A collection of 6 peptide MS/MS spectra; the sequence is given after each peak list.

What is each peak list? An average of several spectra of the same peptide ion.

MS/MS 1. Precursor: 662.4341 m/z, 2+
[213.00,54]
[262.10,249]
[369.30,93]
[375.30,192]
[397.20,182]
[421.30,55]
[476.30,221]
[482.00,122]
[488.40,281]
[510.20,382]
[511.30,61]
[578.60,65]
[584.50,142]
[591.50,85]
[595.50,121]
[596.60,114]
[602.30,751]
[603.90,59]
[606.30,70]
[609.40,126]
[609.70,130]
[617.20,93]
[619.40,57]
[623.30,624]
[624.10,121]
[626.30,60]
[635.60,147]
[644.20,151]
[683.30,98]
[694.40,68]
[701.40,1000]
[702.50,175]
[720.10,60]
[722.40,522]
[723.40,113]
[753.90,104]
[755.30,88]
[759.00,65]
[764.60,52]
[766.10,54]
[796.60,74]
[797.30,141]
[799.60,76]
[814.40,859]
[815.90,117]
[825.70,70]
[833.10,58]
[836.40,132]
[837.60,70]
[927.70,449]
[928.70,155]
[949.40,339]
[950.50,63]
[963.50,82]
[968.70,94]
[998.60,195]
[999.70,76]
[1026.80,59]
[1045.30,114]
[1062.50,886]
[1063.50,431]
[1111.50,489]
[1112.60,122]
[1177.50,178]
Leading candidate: LVLAILVNLIDK
Reliability: 99%
Calculated monoisotopic mass: 1322.8537 Da
Species: Schizosaccharomyces pombe
Ions assigned: 262.10 = y2, 375.30 = y3, 488.40 = y4, 602.30 = y5, 701.40 = y6, 814.40 = y7, 927.70 = y8, 998.60 = y9, 1111.50 = y10, 213.00 = b2, 397.20 = b4, 510.20 = b5, 623.30 = b6, 722.40 = b7, 836.40 = b8, 949.40 = b9, 1062.50 = b10, 1177.50 = b11, 683.30 = y6-H2O, 797.30 = y7-NH3, 369.30 = a4, 694.40 = a7, 511.30 = b5 M+1, 702.50 = y6 M+1, 723.40 = b7 M+1, 837.60 = b8 M+1, 928.70 = y8 M+1, 950.50 = b9 M+1, 999.70 = y9 M+1, 1063.50 = b10 M+1, 1112.60 = y10 M+1

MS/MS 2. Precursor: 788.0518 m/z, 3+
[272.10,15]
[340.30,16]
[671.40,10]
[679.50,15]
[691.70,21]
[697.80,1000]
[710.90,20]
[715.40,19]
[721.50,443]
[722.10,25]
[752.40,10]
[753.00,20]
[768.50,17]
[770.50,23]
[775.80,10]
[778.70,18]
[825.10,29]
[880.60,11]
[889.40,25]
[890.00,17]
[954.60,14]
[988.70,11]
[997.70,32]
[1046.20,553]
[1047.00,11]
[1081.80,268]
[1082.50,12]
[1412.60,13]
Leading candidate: SLAPSEELDPILSSEDPNHPSK
Reliability: 90%
Calculated monoisotopic mass: 2361.1336 Da
Species: Schizosaccharomyces pombe
Ions assigned: 710.90 = y13++, 825.10 = y15++, 889.40 = y16++, 997.70 = y18++, 1046.20 = y19++, 697.80 = y19+++, 1081.80 = y20++, 721.50 = y20+++, 691.70 = y19-H2O+++

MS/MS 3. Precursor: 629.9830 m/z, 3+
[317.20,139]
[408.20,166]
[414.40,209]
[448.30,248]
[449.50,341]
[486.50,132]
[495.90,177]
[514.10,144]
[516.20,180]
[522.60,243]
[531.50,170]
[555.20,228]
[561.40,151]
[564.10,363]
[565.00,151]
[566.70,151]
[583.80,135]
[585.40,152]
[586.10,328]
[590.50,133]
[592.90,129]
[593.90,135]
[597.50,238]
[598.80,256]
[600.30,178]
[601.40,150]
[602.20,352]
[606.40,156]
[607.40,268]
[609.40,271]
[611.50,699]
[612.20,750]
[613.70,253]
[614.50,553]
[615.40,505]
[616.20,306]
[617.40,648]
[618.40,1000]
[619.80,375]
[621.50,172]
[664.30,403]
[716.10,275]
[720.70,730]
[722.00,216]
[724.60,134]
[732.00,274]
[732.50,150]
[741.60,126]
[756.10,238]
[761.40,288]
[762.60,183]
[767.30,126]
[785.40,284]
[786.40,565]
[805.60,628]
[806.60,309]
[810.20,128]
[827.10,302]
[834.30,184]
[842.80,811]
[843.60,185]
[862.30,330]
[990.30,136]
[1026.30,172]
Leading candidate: M(ox)LFSNFAAQTEALMLGK
Reliability: 99%
Calculated monoisotopic mass: 1886.9270 Da
Species: Schizosaccharomyces pombe
Ions assigned: 317.20 = y3, 448.30 = y4, 561.40 = y5, 761.40 = y7, 862.30 = y8, 990.30 = y9, 495.90 = y9++, 531.50 = y10++, 566.70 = y11++, 408.20 = b3, 756.10 = b6, 827.10 = b7, 449.50 = b8++, 1026.30 = b9, 564.10 = b10++, 664.30 = b12++, 720.70 = b13++, 786.40 = b14++, 842.80 = b15++, 619.80 = b11-H2O++, 762.60 = y7 M+1

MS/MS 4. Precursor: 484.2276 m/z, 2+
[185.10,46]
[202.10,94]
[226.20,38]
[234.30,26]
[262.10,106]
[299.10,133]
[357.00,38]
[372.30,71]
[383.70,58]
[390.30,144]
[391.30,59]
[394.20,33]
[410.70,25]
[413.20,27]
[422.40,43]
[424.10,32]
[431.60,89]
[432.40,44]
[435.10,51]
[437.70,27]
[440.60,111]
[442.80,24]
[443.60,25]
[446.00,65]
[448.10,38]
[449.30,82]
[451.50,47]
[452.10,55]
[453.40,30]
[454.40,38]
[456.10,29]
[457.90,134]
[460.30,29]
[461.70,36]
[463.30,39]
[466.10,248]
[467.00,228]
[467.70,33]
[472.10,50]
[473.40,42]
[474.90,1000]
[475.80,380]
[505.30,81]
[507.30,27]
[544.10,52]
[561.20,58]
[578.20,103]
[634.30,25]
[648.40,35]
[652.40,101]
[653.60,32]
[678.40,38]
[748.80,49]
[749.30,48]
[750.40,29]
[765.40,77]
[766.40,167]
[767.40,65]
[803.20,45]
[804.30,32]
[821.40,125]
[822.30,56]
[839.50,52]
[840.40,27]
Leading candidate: SNNFDKDK
Reliability: 99%
Calculated monoisotopic mass: 966.4407 Da
Species: Schizosaccharomyces pombe
Ions assigned: 262.10 = y2, 390.30 = y3, 505.30 = y4, 652.40 = y5, 766.40 = y6, 440.60 = y7++, 202.10 = b2, 463.30 = b4, 578.20 = b5, 821.40 = b7, 372.30 = y3-H2O, 634.30 = y5-H2O, 185.10 = b2-NH3, 299.10 = b3-NH3, 561.20 = b5-NH3, 474.90 = precursor-H2O++, 653.60 = y5 M+1, 767.40 = y6 M+1, 822.30 = b7 M+1

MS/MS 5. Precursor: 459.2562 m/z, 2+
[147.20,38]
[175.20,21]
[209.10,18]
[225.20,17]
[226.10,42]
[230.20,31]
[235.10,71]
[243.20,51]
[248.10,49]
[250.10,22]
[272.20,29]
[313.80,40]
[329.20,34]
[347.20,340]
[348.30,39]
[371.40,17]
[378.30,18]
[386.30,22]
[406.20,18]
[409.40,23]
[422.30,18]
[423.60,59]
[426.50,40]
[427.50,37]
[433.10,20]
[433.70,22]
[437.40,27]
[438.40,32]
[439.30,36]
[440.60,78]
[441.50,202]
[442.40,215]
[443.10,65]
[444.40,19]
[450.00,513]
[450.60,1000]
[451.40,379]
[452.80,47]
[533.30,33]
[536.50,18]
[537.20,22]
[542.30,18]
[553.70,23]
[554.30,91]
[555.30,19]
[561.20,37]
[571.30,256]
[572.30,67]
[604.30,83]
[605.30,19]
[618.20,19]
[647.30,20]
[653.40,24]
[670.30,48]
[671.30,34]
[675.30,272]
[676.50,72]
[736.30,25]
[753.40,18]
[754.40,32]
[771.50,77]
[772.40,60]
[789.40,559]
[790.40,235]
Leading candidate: KNNVDVTK
Reliability: 99%
Calculated monoisotopic mass: 916.4978 Da
Species: Schizosaccharomyces pombe
Ions assigned: 147.20 = y1, 248.10 = y2, 347.20 = y3, 675.30 = y6, 789.40 = y7, 243.20 = b2, 571.30 = b5, 670.30 = b6, 230.20 = y2-H2O, 226.10 = b2-NH3, 439.30 = b4-NH3, 554.30 = b5-NH3, 653.40 = b6-NH3, 753.40 = b7-H2O, 754.40 = b7-NH3, 450.60 = precursor-H2O++, 555.30 = b5-NH3 M+1, 572.30 = b5 M+1, 790.40 = y7 M+1

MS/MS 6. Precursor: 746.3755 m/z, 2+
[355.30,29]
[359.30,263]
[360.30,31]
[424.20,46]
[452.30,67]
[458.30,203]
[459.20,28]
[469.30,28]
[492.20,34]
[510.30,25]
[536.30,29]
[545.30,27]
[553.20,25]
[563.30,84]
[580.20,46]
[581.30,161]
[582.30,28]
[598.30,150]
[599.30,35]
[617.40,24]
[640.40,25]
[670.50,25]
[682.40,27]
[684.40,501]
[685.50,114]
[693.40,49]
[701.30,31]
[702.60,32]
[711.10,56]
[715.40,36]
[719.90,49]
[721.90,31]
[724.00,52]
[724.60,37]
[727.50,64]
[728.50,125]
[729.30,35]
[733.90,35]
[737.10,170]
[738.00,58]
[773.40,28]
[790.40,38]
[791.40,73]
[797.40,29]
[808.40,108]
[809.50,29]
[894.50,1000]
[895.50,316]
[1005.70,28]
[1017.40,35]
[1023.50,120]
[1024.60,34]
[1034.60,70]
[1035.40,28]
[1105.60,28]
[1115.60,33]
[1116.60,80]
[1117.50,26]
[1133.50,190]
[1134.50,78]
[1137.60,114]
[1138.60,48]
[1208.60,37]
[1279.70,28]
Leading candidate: PDAANEPLPEVPSR
Reliability: 99%
Calculated monoisotopic mass: 1490.7365 Da
Species: Schizosaccharomyces pombe
Ions assigned: 359.30 = y3, 458.30 = y4, 684.40 = y6, 797.40 = y7, 894.50 = y8, 1023.50 = y9, 1137.60 = y10, 1208.60 = y11, 1279.70 = y12, 640.40 = y12++, 355.30 = b4, 469.30 = b5, 598.30 = b6, 808.40 = b8, 1034.60 = b10, 1133.50 = b11, 452.30 = b5-NH3, 580.20 = b6-H2O, 581.30 = b6-NH3, 790.40 = b8-H2O, 791.40 = b8-NH3, 1017.40 = b10-NH3, 1115.60 = b11-H2O, 1116.60 = b11-NH3, 1105.60 = a11, 737.10 = precursor-H2O++, 360.30 = y3 M+1, 459.20 = y4 M+1, 582.30 = b6-NH3 M+1, 599.30 = b6 M+1, 685.50 = y6 M+1, 809.50 = b8 M+1, 895.50 = y8 M+1, 1024.60 = y9 M+1, 1035.40 = b10 M+1, 1117.50 = b11-NH3 M+1, 1134.50 = b11 M+1, 1138.60 = y10 M+1

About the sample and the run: Sample: Schizosaccharomyces pombe. Fragmentation type: CID. Expect fragment mass errors of up to 0.5 m/z.